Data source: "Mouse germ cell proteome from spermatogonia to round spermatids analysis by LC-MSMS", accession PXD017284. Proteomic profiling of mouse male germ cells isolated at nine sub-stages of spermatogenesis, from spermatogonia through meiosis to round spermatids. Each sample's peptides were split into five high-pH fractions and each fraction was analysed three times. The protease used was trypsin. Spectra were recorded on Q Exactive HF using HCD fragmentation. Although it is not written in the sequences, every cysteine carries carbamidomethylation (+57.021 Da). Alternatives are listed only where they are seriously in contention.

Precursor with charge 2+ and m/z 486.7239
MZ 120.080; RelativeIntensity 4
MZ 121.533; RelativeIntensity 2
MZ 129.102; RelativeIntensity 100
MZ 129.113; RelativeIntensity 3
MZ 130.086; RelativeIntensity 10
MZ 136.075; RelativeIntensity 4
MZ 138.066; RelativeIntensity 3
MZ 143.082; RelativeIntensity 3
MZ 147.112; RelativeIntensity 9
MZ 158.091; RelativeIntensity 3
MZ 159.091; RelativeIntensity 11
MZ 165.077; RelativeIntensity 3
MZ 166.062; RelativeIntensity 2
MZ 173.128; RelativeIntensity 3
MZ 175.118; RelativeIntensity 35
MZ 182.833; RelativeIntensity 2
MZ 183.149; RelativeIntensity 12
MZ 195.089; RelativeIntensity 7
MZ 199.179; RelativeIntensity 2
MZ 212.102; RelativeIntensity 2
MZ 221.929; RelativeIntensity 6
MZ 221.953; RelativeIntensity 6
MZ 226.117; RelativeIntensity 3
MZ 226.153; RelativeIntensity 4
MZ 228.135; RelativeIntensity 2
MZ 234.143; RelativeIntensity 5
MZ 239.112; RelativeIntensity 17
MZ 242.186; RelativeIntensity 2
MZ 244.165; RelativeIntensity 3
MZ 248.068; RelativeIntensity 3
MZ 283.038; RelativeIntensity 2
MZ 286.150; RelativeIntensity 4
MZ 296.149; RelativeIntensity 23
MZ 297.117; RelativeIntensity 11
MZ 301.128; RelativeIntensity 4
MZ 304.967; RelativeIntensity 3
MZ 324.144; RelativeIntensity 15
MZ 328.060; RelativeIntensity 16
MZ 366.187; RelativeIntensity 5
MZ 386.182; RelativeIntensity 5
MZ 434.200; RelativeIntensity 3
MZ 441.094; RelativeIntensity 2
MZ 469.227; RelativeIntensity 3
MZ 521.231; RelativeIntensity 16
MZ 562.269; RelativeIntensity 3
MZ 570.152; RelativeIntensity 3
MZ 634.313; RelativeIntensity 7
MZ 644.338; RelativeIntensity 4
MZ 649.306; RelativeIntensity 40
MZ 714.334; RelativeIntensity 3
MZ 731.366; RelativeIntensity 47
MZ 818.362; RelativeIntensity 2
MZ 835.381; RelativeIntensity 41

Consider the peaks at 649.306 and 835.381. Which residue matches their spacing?
Observed 186.075, residue mass 186.079, matched to tryptophan (W).

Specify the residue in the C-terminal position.
R, arginine.

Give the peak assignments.
* 175.12 = y1
* 562.27 = y4
* 649.31 = y5
* 835.38 = y6
* 324.14 = b2
* 158.09 = y1-17
* 286.15 = y2-17
* 818.36 = y6-17
* 296.15 = a2
* 129.11 = immonium R
* 159.09 = immonium W

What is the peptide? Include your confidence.
HWSCVQR [98%]

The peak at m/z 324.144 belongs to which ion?
The ion b2 accounts for m/z 324.144: the first 2 residues (HW), charge 1+.

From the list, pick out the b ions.
b2.